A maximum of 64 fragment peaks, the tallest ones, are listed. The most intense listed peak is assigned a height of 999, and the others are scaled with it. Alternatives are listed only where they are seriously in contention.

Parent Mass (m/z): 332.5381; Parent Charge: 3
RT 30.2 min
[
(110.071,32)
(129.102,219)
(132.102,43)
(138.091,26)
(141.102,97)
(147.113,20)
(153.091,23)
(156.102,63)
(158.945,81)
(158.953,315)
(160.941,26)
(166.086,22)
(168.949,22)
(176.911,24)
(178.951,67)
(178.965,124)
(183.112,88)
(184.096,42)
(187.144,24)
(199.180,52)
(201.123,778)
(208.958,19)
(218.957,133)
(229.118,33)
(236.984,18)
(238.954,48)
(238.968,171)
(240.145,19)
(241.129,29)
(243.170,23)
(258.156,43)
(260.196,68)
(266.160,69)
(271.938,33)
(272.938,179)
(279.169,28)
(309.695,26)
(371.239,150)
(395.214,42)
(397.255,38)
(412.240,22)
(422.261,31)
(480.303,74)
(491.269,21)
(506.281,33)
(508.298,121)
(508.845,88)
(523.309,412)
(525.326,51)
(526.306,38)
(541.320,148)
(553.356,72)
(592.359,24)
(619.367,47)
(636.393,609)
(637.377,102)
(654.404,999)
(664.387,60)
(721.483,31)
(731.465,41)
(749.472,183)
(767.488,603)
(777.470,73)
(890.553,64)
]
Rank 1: DLLTRHKL
Posterior probability: 0.99
Modified residues: none
Chemical formula: C44H78N14O12
Bonds covered: 6 of 7
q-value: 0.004
Source protein: Calcium-binding protein 39 (CAB39, Q9Y376)
Residues: 190-197
Precursor neutral mass: 994.592 Da
Peak identities: {"654.404": "y5", "201.123": "a2", "636.393": "y5-H2O", "767.488": "y6", "523.309": "TRHK internal", "749.472": "y6-H2O", "371.239": "LTR internal", "508.298": "LTRH internal", "637.377": "y5-NH3", "553.356": "y4", "266.160": "HK internal", "260.196": "y2", "132.102": "y1", "258.156": "TR internal", "395.214": "TRH internal", "397.255": "y3", "229.118": "b2", "110.071": "H immonium", "422.261": "RHK internal", "243.170": "y2-NH3", "240.145": "TR-H2O internal"}

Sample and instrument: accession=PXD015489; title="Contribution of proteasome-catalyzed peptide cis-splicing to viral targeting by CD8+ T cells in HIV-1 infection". organism=Homo sapiens. Recorded for this sample: strain: C8166; material: T cell line cells; treatment: uninfected; extract: HLA class I-bound peptides (W6/32 immunoprecipitation). The analysis was done without digesting the sample with a protease. Spectrometer: Orbitrap Fusion Lumos.